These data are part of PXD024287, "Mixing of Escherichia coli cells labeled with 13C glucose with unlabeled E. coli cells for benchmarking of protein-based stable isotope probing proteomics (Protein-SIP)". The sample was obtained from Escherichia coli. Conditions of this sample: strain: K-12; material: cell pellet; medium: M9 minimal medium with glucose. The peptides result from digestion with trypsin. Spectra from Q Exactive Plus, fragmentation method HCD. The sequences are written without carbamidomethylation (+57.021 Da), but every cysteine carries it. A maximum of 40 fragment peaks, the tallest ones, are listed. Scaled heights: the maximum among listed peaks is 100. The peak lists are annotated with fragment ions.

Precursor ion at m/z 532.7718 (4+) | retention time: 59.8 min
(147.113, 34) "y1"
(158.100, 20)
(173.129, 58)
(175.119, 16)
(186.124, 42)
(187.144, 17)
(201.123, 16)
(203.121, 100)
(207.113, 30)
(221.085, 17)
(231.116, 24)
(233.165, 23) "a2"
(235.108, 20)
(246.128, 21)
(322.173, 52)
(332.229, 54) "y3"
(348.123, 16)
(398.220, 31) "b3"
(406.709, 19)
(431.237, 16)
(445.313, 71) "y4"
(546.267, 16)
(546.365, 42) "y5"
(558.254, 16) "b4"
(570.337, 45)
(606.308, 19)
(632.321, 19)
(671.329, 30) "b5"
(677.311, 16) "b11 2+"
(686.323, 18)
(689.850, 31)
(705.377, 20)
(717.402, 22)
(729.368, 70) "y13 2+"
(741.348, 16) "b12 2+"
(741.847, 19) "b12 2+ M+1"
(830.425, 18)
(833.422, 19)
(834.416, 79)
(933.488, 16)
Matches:
- FLHCLPAFHDDQTTLGKK - very high, 99%
Formula: C96H146N26O27S
Mass error: +0.4 ppm
Intensity explained: 34%
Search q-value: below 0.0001
Order not fixed by the main ion series: F1-H3, P6-D11, G16-K17